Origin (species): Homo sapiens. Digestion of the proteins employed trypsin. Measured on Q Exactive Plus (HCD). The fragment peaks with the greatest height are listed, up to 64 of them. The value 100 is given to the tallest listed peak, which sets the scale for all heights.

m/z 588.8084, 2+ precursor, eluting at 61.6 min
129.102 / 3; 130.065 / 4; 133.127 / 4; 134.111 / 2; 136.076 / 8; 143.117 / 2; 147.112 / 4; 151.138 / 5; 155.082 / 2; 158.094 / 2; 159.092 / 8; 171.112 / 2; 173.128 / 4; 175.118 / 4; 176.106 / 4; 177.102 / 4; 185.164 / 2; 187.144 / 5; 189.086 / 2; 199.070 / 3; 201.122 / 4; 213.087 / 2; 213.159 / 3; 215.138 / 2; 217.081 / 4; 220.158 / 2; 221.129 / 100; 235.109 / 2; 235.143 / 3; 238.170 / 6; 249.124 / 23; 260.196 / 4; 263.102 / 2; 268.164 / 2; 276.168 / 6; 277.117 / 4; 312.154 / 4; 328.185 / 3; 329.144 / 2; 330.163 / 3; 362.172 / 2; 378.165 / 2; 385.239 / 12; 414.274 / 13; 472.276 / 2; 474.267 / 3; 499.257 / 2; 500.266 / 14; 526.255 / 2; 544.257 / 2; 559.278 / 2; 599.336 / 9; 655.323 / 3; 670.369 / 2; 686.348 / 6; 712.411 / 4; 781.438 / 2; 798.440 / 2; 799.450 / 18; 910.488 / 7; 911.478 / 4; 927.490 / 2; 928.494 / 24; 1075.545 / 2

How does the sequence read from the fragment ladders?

The neutral mass calculated from the precursor m/z 588.8084 and charge 2+ is 1175.602 Da.

y series (read from the C-terminus; start 19.018, water plus a proton):
y1 151.138: +132.120 = K(+4.03)
y2 238.170: +87.032 = S
y3 385.239: +147.069 = F
y4 500.266: +115.027 = D
y5 599.336: +99.070 = V
y7 799.450: +200.114 = a gap that may be L/I + S, or T + V (this step gives no order)
y8 928.494: +129.044 = E
From the last y ion to the intact peptide (MH+): 248.12 = a gap that may be F + T (this step gives no order)

Start at 1.007 (a proton) and follow the b series from the N-terminus:
b2 249.124: +248.117 = a gap that may be F + T (this step gives no order)
b3 378.165: +129.041 = E

What the steps support is [248.117]E[200.114]VDFSK[Label:2H(4)]; they leave the rest open.

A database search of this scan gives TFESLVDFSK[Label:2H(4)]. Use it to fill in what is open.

Gap 248.117 -> TF (248.116)
Gap 200.114 -> SL (200.116)
Total: 1175.601 Da calculated, 1175.602 Da from the precursor.

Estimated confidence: confident
Peaks accounted for: 151.14 -> y(1) | 238.17 -> y(2) | 385.24 -> y(3) | 500.27 -> y(4) | 599.34 -> y(5) | 799.45 -> y(7) | 928.49 -> y(8) | 249.12 -> b(2) | 378.17 -> b(3) | 133.13 -> y(1)-H2O | 134.11 -> y(1)-NH3 | 220.16 -> y(2)-H2O | 781.44 -> y(7)-H2O | 910.49 -> y(8)-H2O | 221.13 -> a(2) | 173.13 -> internal SL-CO | 185.16 -> internal LV-CO | 189.09 -> internal ES-CO | 199.07 -> internal ES-H2O | 201.12 -> internal SL | 213.16 -> internal LV | 217.08 -> internal ES | 235.11 -> internal FS | 263.10 -> internal DF | 277.12 -> internal FE | 328.19 -> internal LVD | 362.17 -> internal VDF